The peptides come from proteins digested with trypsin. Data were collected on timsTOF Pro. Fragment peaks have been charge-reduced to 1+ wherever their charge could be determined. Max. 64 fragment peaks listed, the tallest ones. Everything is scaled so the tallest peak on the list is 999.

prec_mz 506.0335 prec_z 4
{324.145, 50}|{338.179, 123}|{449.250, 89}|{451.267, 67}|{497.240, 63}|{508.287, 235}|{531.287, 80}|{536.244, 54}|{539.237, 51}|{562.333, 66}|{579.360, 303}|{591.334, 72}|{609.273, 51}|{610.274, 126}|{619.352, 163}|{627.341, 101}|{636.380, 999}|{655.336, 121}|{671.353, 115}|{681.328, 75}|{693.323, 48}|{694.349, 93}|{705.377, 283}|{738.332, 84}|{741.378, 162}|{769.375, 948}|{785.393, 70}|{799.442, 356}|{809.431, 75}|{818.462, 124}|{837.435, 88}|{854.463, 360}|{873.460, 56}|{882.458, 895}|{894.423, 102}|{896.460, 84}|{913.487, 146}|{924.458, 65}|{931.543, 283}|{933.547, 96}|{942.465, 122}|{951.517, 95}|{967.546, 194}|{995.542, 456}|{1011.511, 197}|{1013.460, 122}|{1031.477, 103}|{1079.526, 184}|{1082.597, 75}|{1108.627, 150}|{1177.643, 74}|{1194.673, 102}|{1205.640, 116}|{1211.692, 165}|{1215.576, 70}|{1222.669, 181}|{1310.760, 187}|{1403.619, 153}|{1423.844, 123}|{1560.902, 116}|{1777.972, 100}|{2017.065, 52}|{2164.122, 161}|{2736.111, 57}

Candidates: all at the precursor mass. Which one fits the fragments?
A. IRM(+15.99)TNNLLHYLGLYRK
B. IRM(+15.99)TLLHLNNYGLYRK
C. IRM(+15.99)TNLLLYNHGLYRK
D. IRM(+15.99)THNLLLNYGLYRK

D, sequence IRM(+15.99)THNLLLNYGLYRK. b and y ions with a match: 2 for A, 6 for B, 2 for C and 10 for D.

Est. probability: 0.99
Ions assigned: y4 = 579.360 | y5 = 636.380 | y6 = 799.442 | y7 = 913.487 | b5 = 655.336 | b6 = 769.375 | b7 = 882.458 | b8 = 995.542 | b9 = 1108.627 | b10 = 1222.669 | y3-17 = 449.250 | y4-17 = 562.333 | y5-17 = 619.352 | y7-17 = 896.460 | b5-64 = 591.334 | b6-64 = 705.377 | b7-64 = 818.462 | b8-64 = 931.543 | b10-17 = 1205.640 | a5 = 627.341 | a6 = 741.378 | a7 = 854.463 | a8 = 967.546 | a10 = 1194.673 | internal YGLY = 497.240